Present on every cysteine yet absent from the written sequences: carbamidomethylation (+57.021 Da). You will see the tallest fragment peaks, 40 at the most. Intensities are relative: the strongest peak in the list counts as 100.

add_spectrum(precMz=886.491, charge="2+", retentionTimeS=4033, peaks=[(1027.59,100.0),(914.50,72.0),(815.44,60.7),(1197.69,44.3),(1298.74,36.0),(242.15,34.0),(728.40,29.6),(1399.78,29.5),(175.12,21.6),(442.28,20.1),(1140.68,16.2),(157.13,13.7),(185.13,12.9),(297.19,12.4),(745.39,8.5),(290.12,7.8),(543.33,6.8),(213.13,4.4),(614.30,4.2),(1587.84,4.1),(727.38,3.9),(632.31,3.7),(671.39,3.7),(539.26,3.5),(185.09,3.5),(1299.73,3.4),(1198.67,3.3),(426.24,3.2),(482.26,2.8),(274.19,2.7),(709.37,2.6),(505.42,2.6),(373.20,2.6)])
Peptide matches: {"ALGMTTGIIVSGQTPAVR": 0.99}
Calculated mass: 1770.9662 Da
Protein match: Protein translocase subunit SecA (secA, A0AAJ5V9M0)
Protein positions: 148-165
Stretches of unproven order: A1-L2, P15-A16
Peak annotations: a2 (157.13); y1 (175.12); b2 (185.13); b3 (242.15); y2 (274.19); GMT internal (290.12); y4 (442.28); y5 (543.33); b7-H2O (614.30); b7 (632.31); y6 (671.39); b8-H2O (727.38); y7 (728.40); b8 (745.39); y8 (815.44); y9 (914.50); y10 (1027.59); y11 (1140.68); y12 (1197.69); y13 (1298.74); y14 (1399.78); y16 (1587.84)

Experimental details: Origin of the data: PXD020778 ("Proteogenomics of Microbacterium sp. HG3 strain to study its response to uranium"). Organism of origin: Microbacterium sp. Sample conditions: strain: HG3. The proteins were cleaved with trypsin. For these measurements the instrument was Q Exactive HF.